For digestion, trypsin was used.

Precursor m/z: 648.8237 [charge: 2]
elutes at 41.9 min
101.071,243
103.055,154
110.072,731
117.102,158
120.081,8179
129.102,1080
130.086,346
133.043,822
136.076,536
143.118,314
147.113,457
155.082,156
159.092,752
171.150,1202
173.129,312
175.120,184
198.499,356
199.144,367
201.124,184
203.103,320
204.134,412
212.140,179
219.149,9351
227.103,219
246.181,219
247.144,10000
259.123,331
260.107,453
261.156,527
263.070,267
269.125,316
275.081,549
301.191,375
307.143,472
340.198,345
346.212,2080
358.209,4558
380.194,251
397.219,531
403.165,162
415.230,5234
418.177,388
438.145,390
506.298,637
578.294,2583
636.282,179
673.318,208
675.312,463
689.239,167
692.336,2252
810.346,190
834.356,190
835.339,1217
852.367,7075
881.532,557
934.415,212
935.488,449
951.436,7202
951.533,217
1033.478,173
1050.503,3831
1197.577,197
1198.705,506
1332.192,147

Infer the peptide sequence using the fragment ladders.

The precursor's neutral mass is 1295.633 Da, given m/z 648.8237 and charge 2+.

y-ion ladder, read starting at the C-terminus, from H2O plus a proton (19.018):
y1 147.113: +128.095 = K
y2 204.134: +57.021 = G
y3 261.156: +57.022 = G
y4 358.209: +97.053 = P
y5 415.230: +57.021 = G
y6 578.294: +163.064 = Y
y7 692.336: +114.042 = N
y8 852.367: +160.031 = C(+57.02)
y9 951.436: +99.069 = V
y10 1050.503: +99.067 = V
y11 1197.577: +147.074 = F
Subtracting the last y ion from MH+: 99.06 = V

b series (read from the N-terminus; start 1.007, a proton):
b2 247.144: +246.137 = a gap that could be F + V
b3 346.212: +99.068 = V

The spectrum is assigned to VFVVC(+57.02)NYGPGGK, calculated mass 1295.633 Da.

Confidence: secure
Interpreted peaks:
| m/z | ion |
|---|---|
| 147.113 | y1 |
| 204.134 | y2 |
| 261.156 | y3 |
| 358.209 | y4 |
| 415.230 | y5 |
| 578.294 | y6 |
| 692.336 | y7 |
| 852.367 | y8 |
| 951.436 | y9 |
| 1050.503 | y10 |
| 1197.577 | y11 |
| 247.144 | b2 |
| 346.212 | b3 |
| 129.102 | y1-H2O |
| 130.086 | y1-NH3 |
| 340.198 | y4-H2O |
| 675.312 | y7-NH3 |
| 835.339 | y8-NH3 |
| 418.177 | y8-NH3^2 |
| 934.415 | y9-NH3 |
| 1033.478 | y10-NH3 |
| 219.149 | a2 |
| 155.082 | GP internal |
| 171.150 | VV-CO internal |
| 199.144 | VV internal |
| 260.107 | VC(+57.02) internal |
| 269.125 | GPGG internal |
| 275.081 | C(+57.02)N internal |
| 438.145 | C(+57.02)NY internal |
| 120.081 | imm. F |
| 133.043 | imm. C(cam) |
| 136.076 | imm. Y |